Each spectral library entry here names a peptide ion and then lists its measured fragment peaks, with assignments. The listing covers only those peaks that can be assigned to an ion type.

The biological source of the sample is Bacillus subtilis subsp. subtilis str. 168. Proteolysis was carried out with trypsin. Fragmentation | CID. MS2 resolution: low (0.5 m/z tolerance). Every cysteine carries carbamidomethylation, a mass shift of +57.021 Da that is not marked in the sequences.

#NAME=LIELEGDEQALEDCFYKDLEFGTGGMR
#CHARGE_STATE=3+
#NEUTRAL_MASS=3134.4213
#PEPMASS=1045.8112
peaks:
598.5   51 <b5> / 725.5   192 <y7> /
770.6   238 <b7> / 854.5   160 <y8> /
855.6   65 <y8 13C> / 898.7   67 <y15++> /
970.7   125 <y25+++> / 1010.7   138 <b9-NH3 or y17-H2O++> /
1027.6   180 <b9 or b17++> / 1082.6   63 <y10> /
1241.4   128 <y21++> / 1269.9   1000 <y22++> /
1334.5   677 <y23++> / 1358.8   67 <b23++> /
1391.0   303 <y24++> / 1455.6   509 <y25++ or b13>
Est. probability: 99%

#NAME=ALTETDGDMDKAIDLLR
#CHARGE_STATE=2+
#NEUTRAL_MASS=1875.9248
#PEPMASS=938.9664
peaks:
397.3   62 <b4-H2O> / 401.2   448 <y3> /
402.3   81 <y3 13C> / 516.3   252 <b5 or y4> /
537.9   45 <y9++> / 595.3   85 <y10++> /
624.1   204 <y11++> / 629.5   211 <y5> /
630.6   46 <y5 13C> / 631.5   118 <b6> /
700.5   412 <y6> / 701.6   95 <y6 13C> /
732.1   361 <y13++> / 785.4   89 <b8-H2O> /
787.6   195 <y14-H2O++> / 796.6   227 <y14++> /
803.4   123 <b8> / 810.6   58 <y7-H2O> /
828.5   641 <y7> / 829.5   266 <y7 13C> /
838.2   195 <y15-H2O++> / 847.1   938 <y15++> /
903.7   140 <y16++> / 929.9   236 <parent-H2O++> /
1031.6   42 <b10-H2O> / 1049.4   130 <b10> /
1074.7   481 <y9> / 1075.7   213 <y9 13C> /
1149.7   48 <a11> / 1159.6   45 <b11-H2O> /
1172.7   44 <y10-NH3> / 1177.7   62 <b11> /
1189.8   154 <y10> / 1190.8   50 <y10 13C> /
1230.7   55 <b12-H2O> / 1246.7   1000 <y11> /
1247.7   513 <y11 13C> / 1361.7   393 <y12> /
1362.7   228 <y12 13C> / 1459.7   78 <b14-NH3> /
1462.8   205 <y13> / 1463.8   134 <y13 13C> /
1476.7   382 <b14> / 1477.7   194 <b14 13C> /
1591.9   42 <y14> / 1703.0   41 <b16>
Est. probability: 99%

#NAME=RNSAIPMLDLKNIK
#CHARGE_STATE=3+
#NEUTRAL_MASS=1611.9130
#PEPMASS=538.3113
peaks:
308.3   198 <y5++> / 374.3   95 <y3> /
422.5   270 <y7++> / 429.4   572 <b4> /
430.3   132 <b4 13C> / 502.4   229 <y4> /
514.4   1000 <a5> / 524.5   87 <b5-H2O> /
542.4   145 <b5> / 597.5   68 <y5-H2O> /
615.5   143 <y5> / 677.7   149 <b12++> /
730.6   549 <y6> / 731.6   178 <y6 13C> /
734.1   219 <b13++> / 770.5   394 <b7> /
771.5   130 <b7 13C> / 843.6   465 <y7> /
844.6   154 <y7 13C> / 974.7   104 <y8> /
998.7   127 <b9> / 1071.7   122 <y9> /
1072.8   87 <y9 13C>
Est. probability: 99%